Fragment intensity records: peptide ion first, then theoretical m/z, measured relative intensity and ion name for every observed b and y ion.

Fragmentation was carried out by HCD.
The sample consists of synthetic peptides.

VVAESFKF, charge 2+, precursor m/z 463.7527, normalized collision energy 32
166.0863 35 y1
199.1441 62 b2
270.1812 6 b3
294.1812 71 y2
441.2496 13 y3
528.2817 30 y4
657.3243 16 y5
728.3614 100 y6
827.4298 21 y7

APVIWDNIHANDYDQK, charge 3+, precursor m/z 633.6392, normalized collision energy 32
147.1128 22 y1
169.0972 98 b2
268.1656 67 b3
275.1714 51 y2
381.2496 15 b4
390.1983 13 y3
495.7174 18 y8++
523.7745 2 b9++
552.2595 6 y9++
553.2617 28 y4
567.3289 3 b5
609.2809 15 y10++
666.7944 34 y11++
668.2886 9 y5
673.8280 2 b12++
682.3559 1 b6
759.8340 100 y12++
782.3315 23 y6
796.3988 2 b7
816.3761 84 y13++
853.3687 52 y7
865.9103 28 y14++
909.4828 1 b8
914.4366 3 y15++
990.4276 64 y8
1046.5417 2 b9
1103.5116 7 y9
1217.5546 8 y10
1332.5815 15 y11
1518.6608 7 y12

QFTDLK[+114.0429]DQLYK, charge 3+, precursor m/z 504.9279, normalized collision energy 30
147.1128 43 y1
276.1343 4 b2
310.1761 56 y2
333.6765 2 y5++
423.2602 24 y3
454.7455 24 y6++
492.2089 6 b4
511.2875 22 y7++
551.3188 22 y4
568.8010 6 y8++
619.3248 15 y9++
666.3457 100 y5
908.4836 20 y6
1021.5677 4 y7
1136.5946 3 y8

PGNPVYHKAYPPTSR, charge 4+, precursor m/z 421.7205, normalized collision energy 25
155.0815 5 b2
175.1190 5 y1
230.6293 4 y4++
262.1510 7 y2
269.1244 17 b3
279.1557 25 y5++
363.1987 27 y3
366.1772 18 b4
376.5259 5 b10+++
383.1876 3 b7++
408.8769 43 b11+++
441.2278 6 b12+++
447.2350 4 b8++
460.2514 100 y4
465.2456 9 b5
472.5858 4 y12+++
482.7536 12 b9++
528.7829 6 y9++
529.6073 1 y14+++
557.3042 16 y5
564.2853 30 b10++
610.3146 15 y10++
612.8116 5 b11++
628.3090 3 b6
708.3751 3 y12++
720.3675 3 y6
765.3679 2 b7
791.4046 5 y7
919.4996 5 y8

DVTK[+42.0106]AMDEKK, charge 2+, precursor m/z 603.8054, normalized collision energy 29
147.1128 16 y1
215.1026 40 b2
275.2078 16 y2
316.1503 4 b3
404.2504 11 y3
446.2339 19 y7++
486.2558 3 b4
496.7577 100 y8++
519.2773 13 y4
546.2919 12 y9++
557.2930 11 b5
650.3178 27 y5
721.3549 75 y6
891.4604 40 y7
992.5081 79 y8

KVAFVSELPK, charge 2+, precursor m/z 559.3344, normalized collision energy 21
147.1128 1 y1
228.1707 29 b2
244.1656 35 y2
299.2078 7 b3
357.2496 12 y3
446.2762 9 b4
486.2922 5 y4
495.2870 5 y9++
545.3446 10 b5
573.3243 17 y5
672.3926 17 y6
761.4192 13 b7
819.4611 21 y7
874.5033 33 b8
890.4982 100 y8
989.5666 75 y9

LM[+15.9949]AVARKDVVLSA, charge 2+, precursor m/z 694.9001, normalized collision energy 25
177.0870 12 y2
261.1267 12 b2
290.1711 12 y3
332.1638 12 b3
500.7841 12 b9++
550.3182 50 b10++
606.8603 100 b11++
650.3763 44 b12++
1000.5608 12 b9
1099.6293 19 b10
1128.6736 6 y11

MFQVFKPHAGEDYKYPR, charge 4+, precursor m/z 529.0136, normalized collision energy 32
175.1190 9 y1
272.1717 17 y2
279.1162 20 b2
282.1686 8 y4++
363.7003 68 y5++
407.1747 18 b3
412.5316 3 y10+++
421.2138 4 y6++
435.2350 55 y3
444.8826 8 y11+++
487.5809 9 y12+++
506.2432 4 b4
514.2458 4 y8++
536.6037 9 y13+++
549.7643 14 y9++
563.3300 16 y4
569.6265 32 y14+++
612.3127 24 y15+++
618.2938 21 y10++
636.8134 3 b11++
661.3355 28 y16+++
666.8202 100 y11++
694.3268 13 b12++
726.3933 12 y5
730.8677 12 y12++
804.4019 26 y13++
841.4203 5 y6
853.9361 16 y14++
917.9654 1 y15++
970.4629 1 y7
1027.4844 9 y8
1098.5215 11 y9
1332.6332 4 y11

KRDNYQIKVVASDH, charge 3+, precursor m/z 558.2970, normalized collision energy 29
156.0768 100 y1
271.1037 15 y2
358.1357 15 y3
378.2060 15 y7++
403.2012 23 b6++
429.1729 38 y4
459.7432 23 b7++
523.7907 46 b8++
528.2413 62 y5
573.3250 62 b9++
622.8591 23 b10++
627.3097 69 y6
658.3777 8 b11++
755.4046 31 y7
759.4072 54 b13++
805.3951 38 b6
868.4887 8 y8
918.4792 38 b7

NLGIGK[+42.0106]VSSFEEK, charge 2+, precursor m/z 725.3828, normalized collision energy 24
147.1128 3 y1
228.1343 41 b2
276.1554 5 y2
285.1557 44 b3
398.2398 18 b4
405.1980 3 y3
455.2613 3 b5
526.7666 5 y9++
552.2664 4 y4
583.3086 4 y10++
611.8193 21 y11++
625.3668 7 b6
639.2985 8 y5
668.3614 13 y12++
724.4352 6 b7
726.3304 32 y6
811.4672 3 b8
825.3989 29 y7
995.5044 13 y8
1052.5259 100 y9
1165.6100 17 y10
1174.6102 2 b11
1222.6313 63 y11
1303.6528 2 b12

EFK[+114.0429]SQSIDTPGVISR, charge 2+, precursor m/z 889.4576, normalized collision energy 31
175.1190 8 y1
262.1510 17 y2
375.2350 27 y3
519.2562 52 b3
628.3777 89 y6
729.4254 55 y7
734.3468 9 b5
751.4021 18 y13++
844.4523 58 y8
957.5364 30 y9
1044.5684 84 y10
1172.6270 34 y11
1259.6591 100 y12

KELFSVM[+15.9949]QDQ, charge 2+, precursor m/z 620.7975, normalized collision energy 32
147.0764 100 y1
258.1448 32 b2
262.1034 69 y2
352.7025 2 b6++
371.2289 51 b3
390.1619 32 y3
426.2202 11 b7++
518.2973 77 b4
537.1973 59 y4
547.7630 6 b9++
605.3293 34 b5
636.2657 8 y5
704.3978 100 b6
723.2978 6 y6
851.4332 46 b7
870.3662 6 y7
979.4918 23 b8
983.4503 3 y8
1094.5187 53 b9

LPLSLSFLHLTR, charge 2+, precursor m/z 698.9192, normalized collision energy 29
175.1190 7 y1
211.1441 35 b2
276.1666 7 y2
324.2282 10 b3
389.2507 9 y3
411.2602 18 b4
437.2507 2 y7++
493.7927 2 y8++
524.3442 5 b5
526.3096 21 y4
537.3087 14 y9++
593.8508 12 y10++
611.3763 3 b6
639.3937 16 y5
642.3771 100 y11++
758.4447 3 b7
786.4621 19 y6
871.5287 2 b8
873.4941 55 y7
986.5782 22 y8
1008.5877 4 b9
1073.6102 48 y9
1121.6718 3 b10
1186.6942 29 y10
1283.7471 5 y11

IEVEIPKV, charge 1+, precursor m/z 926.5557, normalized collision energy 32
243.1339 55 b2
246.1812 18 y2
342.2024 43 b3
343.2340 100 y3
456.3181 11 y4
471.2449 66 b4
584.3290 6 b5
585.3607 3 y5
684.4291 3 y6